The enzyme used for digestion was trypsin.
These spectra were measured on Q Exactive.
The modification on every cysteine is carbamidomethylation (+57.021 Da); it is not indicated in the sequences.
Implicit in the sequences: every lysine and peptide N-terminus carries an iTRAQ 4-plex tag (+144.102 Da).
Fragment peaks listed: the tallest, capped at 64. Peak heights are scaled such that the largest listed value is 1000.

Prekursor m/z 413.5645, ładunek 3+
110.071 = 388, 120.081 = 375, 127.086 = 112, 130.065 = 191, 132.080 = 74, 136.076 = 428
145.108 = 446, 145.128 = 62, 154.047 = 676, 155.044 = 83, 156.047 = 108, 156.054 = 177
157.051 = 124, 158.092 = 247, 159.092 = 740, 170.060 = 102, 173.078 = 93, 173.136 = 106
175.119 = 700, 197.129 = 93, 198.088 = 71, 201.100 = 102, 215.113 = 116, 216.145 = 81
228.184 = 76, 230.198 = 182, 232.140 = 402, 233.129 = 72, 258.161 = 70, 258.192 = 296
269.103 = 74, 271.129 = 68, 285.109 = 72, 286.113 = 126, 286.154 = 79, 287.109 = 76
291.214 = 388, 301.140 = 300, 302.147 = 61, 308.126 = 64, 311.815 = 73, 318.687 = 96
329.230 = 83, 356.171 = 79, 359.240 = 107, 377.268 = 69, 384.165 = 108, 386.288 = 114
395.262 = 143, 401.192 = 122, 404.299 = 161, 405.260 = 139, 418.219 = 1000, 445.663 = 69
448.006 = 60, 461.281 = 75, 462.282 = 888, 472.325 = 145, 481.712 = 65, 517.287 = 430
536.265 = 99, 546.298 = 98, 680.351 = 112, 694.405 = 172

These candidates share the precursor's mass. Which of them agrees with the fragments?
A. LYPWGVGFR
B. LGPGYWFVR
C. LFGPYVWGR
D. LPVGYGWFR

Candidate C.

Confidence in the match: 0.99
Marked peaks: 120.081 [immonium F], 136.076 [immonium Y], 145.108 [whole tag], 158.092 [y(1)-NH3], 159.092 [immonium W], 175.119 [y(1)], 201.100 [y(3)-NH3(2+)], 215.113 [y(2)-NH3], 230.198 [a(1)], 232.140 [y(2)], 258.161 [int(VW-CO)], 258.192 [b(1)], 286.154 [int(VW)], 302.147 [int(FGP)], 377.268 [a(2)], 401.192 [y(3)-NH3], 405.260 [b(2)], 418.219 [y(3)], 462.282 [b(3)], 517.287 [y(4)], 680.351 [y(5)]